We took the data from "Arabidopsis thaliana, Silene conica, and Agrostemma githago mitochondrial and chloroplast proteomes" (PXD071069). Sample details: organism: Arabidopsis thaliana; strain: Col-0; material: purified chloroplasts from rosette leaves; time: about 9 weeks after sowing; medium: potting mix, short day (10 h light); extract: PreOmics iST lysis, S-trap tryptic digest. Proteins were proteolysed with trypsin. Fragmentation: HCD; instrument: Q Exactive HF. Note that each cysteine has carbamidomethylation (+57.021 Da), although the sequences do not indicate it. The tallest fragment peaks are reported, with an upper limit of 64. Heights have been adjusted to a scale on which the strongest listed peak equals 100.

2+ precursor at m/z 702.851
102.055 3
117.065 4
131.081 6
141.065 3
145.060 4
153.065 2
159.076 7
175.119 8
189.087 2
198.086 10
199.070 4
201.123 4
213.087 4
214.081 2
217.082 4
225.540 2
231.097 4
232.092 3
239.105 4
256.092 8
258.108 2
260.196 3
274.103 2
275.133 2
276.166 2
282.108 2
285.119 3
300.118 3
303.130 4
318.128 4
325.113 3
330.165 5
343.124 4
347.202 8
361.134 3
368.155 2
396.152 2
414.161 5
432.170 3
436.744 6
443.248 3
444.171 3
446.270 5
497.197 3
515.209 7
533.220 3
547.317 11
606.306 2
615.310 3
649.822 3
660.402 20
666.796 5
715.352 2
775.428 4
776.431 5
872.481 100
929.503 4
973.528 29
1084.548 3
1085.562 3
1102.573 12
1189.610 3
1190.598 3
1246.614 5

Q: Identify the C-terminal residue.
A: The residue is arginine (R).

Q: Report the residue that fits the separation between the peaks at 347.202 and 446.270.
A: Peak-to-peak difference 99.068; matches valine (V), residue mass 99.068.

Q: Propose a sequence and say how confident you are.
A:
* ASGSETPDLTVATR (prob. 99%)

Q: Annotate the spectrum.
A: 102.055 = immonium E | 117.065 = int. SG-CO | 131.081 = a2 | 141.065 = b2-H2O | 145.060 = int. SG | 159.076 = b2 | 175.119 = y1 | 189.087 = int. SE-CO | 198.086 = b3-H2O | 199.070 = int. SE-H2O | 201.123 = int. TV | 213.087 = int. PD | 214.081 = int. SGS-H2O | 217.082 = int. SE | 231.097 = int. ET | 232.092 = int. SGS | 256.092 = int. GSE-H2O | 274.103 = int. GSE | 275.133 = a4 | 276.166 = y2 | 285.119 = b4-H2O | 300.118 = int. SET-H2O | 303.130 = b4 | 318.128 = int. SET | 330.165 = int. DLT | 347.202 = y3 | 361.134 = int. SGSE | 414.161 = b5-H2O | 432.170 = b5 | 436.744 = y8^2 | 446.270 = y4 | 515.209 = b6-H2O | 533.220 = b6 | 547.317 = y5 | 660.402 = y6 | 775.428 = y7 | 872.481 = y8 | 973.528 = y9 | 1084.548 = y10-H2O | 1102.573 = y10 | 1189.610 = y11 | 1246.614 = y12

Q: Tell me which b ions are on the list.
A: b2, b4, b5 and b6.

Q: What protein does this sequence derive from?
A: Allene oxide synthase, chloroplastic (CYP74A, Q96242, Arabidopsis thaliana), residues 33 to 46 (other genes whose proteins hold it: 3).

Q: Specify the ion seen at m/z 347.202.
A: The signal at m/z 347.202 corresponds to y3, namely the last 3 residues (ATR), charge 1+.